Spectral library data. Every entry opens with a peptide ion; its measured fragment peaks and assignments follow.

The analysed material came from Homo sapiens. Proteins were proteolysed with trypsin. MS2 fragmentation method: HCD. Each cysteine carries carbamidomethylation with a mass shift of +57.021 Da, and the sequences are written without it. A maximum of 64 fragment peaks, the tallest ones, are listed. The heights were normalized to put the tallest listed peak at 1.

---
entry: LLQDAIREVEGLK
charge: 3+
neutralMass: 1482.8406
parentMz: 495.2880
mz_values: [104.054,110.072,120.081,127.087,129.103,130.065,130.087,131.118,136.076,143.118,147.113,169.133,171.114,175.120,183.149,185.017,185.033,197.129,199.181,201.124,219.150,227.176,242.151,244.093,247.144,260.197,317.219,357.177,428.256,446.262,485.781,490.746,501.315,507.802,565.315,620.339,620.834,625.307,629.344,668.369,674.411,685.886,713.362,743.441,792.404,813.429,870.440,890.516,891.503,924.450,941.474,955.530,981.470,983.507,998.486,1014.604,1054.559,1066.569,1083.584,1094.561,1111.575,1129.619,1196.671,1224.674]
intensity_values: [0.04,0.09,0.31,0.04,0.43,0.06,0.32,0.05,0.12,0.05,0.54,0.04,0.05,0.10,0.04,0.17,0.03,0.04,1.00,0.11,0.13,0.22,0.07,0.06,0.05,0.10,0.26,0.04,0.04,0.09,0.04,0.05,0.05,0.24,0.22,0.21,0.42,0.03,0.99,0.04,0.05,0.55,0.04,0.20,0.06,0.08,0.04,0.06,0.04,0.04,0.11,0.04,0.08,0.04,0.14,0.06,0.06,0.05,0.12,0.07,0.22,0.12,0.05,0.08]
label: [null,null,null,null,"y1-H2O+",null,"y1-NH3+",null,null,"internal-GL-CO","y1+",null,"internal-GL",null,null,null,null,null,"a2+",null,null,"b2+","internal-LQ","internal-QD",null,"y2+","y3+","internal-LQD","y4-H2O+","y4+",null,null,null,"y9++","y10++","y11-H2O++","y11-NH3++",null,"y11++",null,null,"y12++",null,null,null,null,null,null,null,null,null,null,null,null,null,"y9+",null,null,null,null,null,"y10+",null,null]
Estimated confidence: 0.99

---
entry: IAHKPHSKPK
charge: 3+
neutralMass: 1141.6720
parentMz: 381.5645
mz_values: [84.045,84.081,86.097,88.040,101.108,102.055,110.072,112.087,114.103,115.087,129.102,130.087,136.076,147.113,157.134,158.093,166.062,175.119,179.118,181.109,184.883,185.129,192.077,209.104,216.135,226.155,235.119,244.166,248.151,250.640,255.145,258.100,266.161,275.125,286.158,313.685,314.188,320.191,322.189,337.198,337.869,343.872,353.235,363.222,364.204,372.202,372.692,411.254,432.236,450.247,459.297,463.728,479.782,489.303,504.243,515.303,578.351,596.353,626.372,633.309,664.287,675.397,693.404,821.499]
intensity_values: [0.07,0.45,1.00,0.04,0.03,0.04,0.46,0.04,0.03,0.04,0.50,0.11,0.03,0.14,0.17,0.05,0.05,0.07,0.05,0.06,0.08,0.08,0.07,0.31,0.03,0.09,0.10,0.18,0.05,0.03,0.09,0.03,0.14,0.03,0.03,0.04,0.06,0.07,0.03,0.04,0.03,0.04,0.04,0.03,0.03,0.03,0.03,0.03,0.05,0.12,0.05,0.03,0.10,0.04,0.03,0.14,0.03,0.03,0.04,0.03,0.04,0.06,0.34,0.06]
label: [null,"imm. K-NH3","imm. L/I",null,"imm. K",null,"imm. H",null,null,null,"y1-H2O+","y1-NH3+",null,"y1+","a2+",null,null,null,null,"internal-AH-CO",null,"b2+",null,"internal-AH","internal-SK","y2-H2O+","internal-PH","y2+",null,null,null,null,"internal-HK",null,null,null,null,"y8+++","b3+","internal-AHK",null,"y9+++",null,null,null,null,null,"y7++",null,"internal-KPHS","y4+",null,"y8++",null,null,"y9++",null,"y5+",null,null,null,"y6-H2O+","y6+","y7+"]
Estimated confidence: 0.99

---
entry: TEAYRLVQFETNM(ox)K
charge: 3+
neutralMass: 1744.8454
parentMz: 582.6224
mz_values: [101.071,102.055,120.081,129.102,130.086,136.075,140.070,147.112,158.081,159.076,168.065,170.044,185.092,203.102,213.087,230.149,231.097,294.147,302.134,344.192,353.697,367.695,391.208,403.233,408.189,445.240,509.238,574.282,575.366,603.362,620.269,621.299,638.280,690.866,709.365,714.379,717.379,717.873,721.350,722.865,723.364,726.384,731.419,734.382,749.379,749.871,758.383,781.901,782.398,785.347,790.906,805.459,814.392,822.906,832.374,833.454,849.408,878.493,896.381,913.409,961.508,1007.529,1108.576,1222.621]
intensity_values: [0.13,0.10,0.18,0.14,0.05,0.05,0.30,0.08,0.04,0.05,0.19,0.04,0.17,1.00,0.05,0.08,0.55,0.11,0.06,0.05,0.04,0.04,0.05,0.04,0.07,0.10,0.17,0.08,0.04,0.09,0.04,0.09,0.09,0.10,0.04,0.04,0.06,0.13,0.12,0.09,0.09,0.59,0.16,0.11,0.04,0.10,0.55,0.03,0.05,0.16,0.10,0.05,0.04,0.09,0.04,0.13,0.04,0.04,0.05,0.05,0.08,0.10,0.05,0.05]
label: ["imm. Q","imm. E","imm. F","y1-H2O+","y1-NH3+","imm. Y",null,"y1+",null,null,null,null,null,"a2+","b2-H2O+","y2-CH4SO+","b2+","y2+","b3+","y3-CH4SO+",null,"b6++","internal-AYR",null,"y3+","y4-CH4SO+","y4+","y5-CH4SO+",null,null,"y5-H2O+","b5+","y5+","y11-CH4SO++",null,null,null,null,"y6-CH4SO+","y11++","y11++ 13C","y12-CH4SO++",null,"b6+","y12-H2O++","y12-NH3++","y12++",null,null,"y6+","y13-CH4SO++","a7+","y13-NH3++","y13++",null,"b7+","y7-CH4SO+",null,"y7-NH3+","y7+","b8+",null,"b9+",null]
Estimated confidence: 0.99

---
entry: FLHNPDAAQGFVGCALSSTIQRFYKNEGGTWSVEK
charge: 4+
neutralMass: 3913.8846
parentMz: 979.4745
mz_values: [398.219,512.261,526.244,526.757,586.292,599.787,629.354,648.334,693.889,694.386,795.386,853.415,863.429,864.444,866.420,867.440,873.424,876.439,906.455,914.450,914.693,926.499,936.217,957.463,971.489,992.483,994.475,1022.010,1047.543,1051.502,1065.540,1066.024,1090.529,1100.537,1106.523,1109.054,1135.230,1135.556,1140.600,1142.616,1147.582,1165.595,1170.589,1173.588,1185.673,1186.174,1198.567,1201.118,1201.605,1245.593,1268.673,1281.139,1297.642,1298.634,1301.145,1309.648,1354.695,1359.179,1461.207,1461.742,1533.759,1685.018,1711.999,1712.998]
intensity_values: [0.24,0.31,0.21,0.10,0.12,0.10,0.11,0.12,0.10,0.11,0.15,0.12,0.20,0.10,0.25,0.13,0.10,0.10,0.12,0.09,0.11,0.11,0.30,0.10,0.10,0.13,0.16,0.09,0.10,0.46,0.21,0.16,0.09,0.11,0.21,0.49,0.11,0.35,0.14,0.08,0.09,0.38,0.09,0.14,0.21,0.43,0.36,0.32,0.33,0.09,0.10,0.21,0.10,0.11,0.09,1.00,0.12,0.32,0.21,0.27,0.11,0.06,0.15,0.30]
label: ["b3+","b4+","b10++",null,null,"b11++",null,"y5+",null,null,"b7+",null,"y8+",null,"b8+",null,"y23+++",null,"y24+++","y33++++","y33++++ 13C",null,null,null,"y16++","y9+","b9+","y17++",null,"b10+","y18++",null,null,"y19-NH3++","y10+","y19++","y31+++","y31+++ 13C",null,null,null,"y20++",null,null,null,null,"b11+","y21++",null,null,null,"y22++","b12+","b12+ 13C","y23-NH3++","y23++",null,"y24++","y26++",null,null,null,null,null]
Estimated confidence: 0.99